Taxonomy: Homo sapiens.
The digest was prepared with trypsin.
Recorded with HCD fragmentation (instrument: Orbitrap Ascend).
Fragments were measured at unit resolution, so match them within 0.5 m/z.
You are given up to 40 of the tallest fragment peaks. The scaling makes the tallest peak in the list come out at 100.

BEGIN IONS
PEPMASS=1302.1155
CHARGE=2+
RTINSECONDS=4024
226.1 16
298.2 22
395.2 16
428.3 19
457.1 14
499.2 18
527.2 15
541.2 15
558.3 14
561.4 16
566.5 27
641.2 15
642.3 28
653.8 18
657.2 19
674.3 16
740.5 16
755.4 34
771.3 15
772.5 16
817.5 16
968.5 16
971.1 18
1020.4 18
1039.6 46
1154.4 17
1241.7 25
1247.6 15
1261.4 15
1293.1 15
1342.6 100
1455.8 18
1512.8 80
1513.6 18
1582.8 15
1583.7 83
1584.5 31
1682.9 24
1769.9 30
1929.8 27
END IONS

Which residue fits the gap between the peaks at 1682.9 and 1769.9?
They sit 87.0 apart, and that matches serine (S) (residue mass 87.0).

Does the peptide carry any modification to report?
Yes. The peptide carries the following: carbamidomethylation on C7 and a heavy SILAC label on R24.

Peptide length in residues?
Number of residues: 24.

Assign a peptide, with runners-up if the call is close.
#1 LNEDMAC[+57.0215]SVAGITSDANVLTNELR[+10.0083] (0.99)

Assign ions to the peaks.
1342.6 y12+, 1583.7 y15+, 1512.8 y14+, 1039.6 y9+, 755.4 y6+, 1769.9 y17+, 642.3 y5+, 1241.7 y11+, 1682.9 y16+, 298.2 y2+, 657.2 b6-NH3+, 1455.8 y13+, 1020.4 b9+, 968.5 y8+, 674.3 b6+, 541.2 y4+, 1293.1 p-H2O++

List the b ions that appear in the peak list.
b6 and b9.